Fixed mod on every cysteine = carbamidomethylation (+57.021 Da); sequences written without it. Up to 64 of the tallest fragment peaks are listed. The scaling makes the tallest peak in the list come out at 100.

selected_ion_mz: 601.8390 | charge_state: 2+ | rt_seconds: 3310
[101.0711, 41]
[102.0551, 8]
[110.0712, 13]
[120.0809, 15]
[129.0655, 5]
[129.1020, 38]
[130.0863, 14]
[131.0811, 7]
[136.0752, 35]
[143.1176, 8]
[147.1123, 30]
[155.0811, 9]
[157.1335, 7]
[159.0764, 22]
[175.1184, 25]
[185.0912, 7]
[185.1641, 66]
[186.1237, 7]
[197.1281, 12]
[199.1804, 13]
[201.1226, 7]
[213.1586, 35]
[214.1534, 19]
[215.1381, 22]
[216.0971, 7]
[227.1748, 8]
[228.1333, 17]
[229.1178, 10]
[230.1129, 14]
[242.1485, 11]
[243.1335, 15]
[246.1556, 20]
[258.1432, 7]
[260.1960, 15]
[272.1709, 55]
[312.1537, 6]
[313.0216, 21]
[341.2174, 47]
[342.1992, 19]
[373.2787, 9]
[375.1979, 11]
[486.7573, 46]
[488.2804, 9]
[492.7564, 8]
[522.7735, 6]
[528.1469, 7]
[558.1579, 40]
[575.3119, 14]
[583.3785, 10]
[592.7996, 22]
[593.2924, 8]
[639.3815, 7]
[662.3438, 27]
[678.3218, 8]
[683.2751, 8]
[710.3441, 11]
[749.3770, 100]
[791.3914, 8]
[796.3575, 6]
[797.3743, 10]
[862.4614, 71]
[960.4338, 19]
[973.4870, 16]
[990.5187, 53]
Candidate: IVQISSSIEAR
Chance of being right: 0.99
Modified residues: none; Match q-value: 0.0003; Residues the ladder does not order: I1-V2
Identified fragments: 749.38 y7; 862.46 y8; 185.16 a2; 990.52 y9; 341.22 b3; 486.76 y9-H2O²⁺; 101.07 imm. Q; 213.16 b2; 662.34 y6; 175.12 y1; 215.14 internal IE-CO; 246.16 y2; 214.15 internal QI-CO; 228.13 internal VQ; 973.49 y9-NH3; 243.13 internal IE; 575.31 y5; 375.20 y3; 242.15 internal QI; 488.28 y4; 102.06 imm. E; 201.12 internal IS

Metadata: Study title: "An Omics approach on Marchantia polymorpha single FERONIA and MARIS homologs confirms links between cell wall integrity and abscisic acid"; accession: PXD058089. Sample species: Marchantia polymorpha. Sample conditions: run type: fraction series; material: thallus with rhizoids; pooled conditions: Tak-1, Tak-2, Mpfer-1, Mpmri-1; extract: strong cation exchange fractionation; fraction: SCX fraction 7. Enzyme: trypsin. MS2 spectra: HCD, acquired on Q Exactive Plus.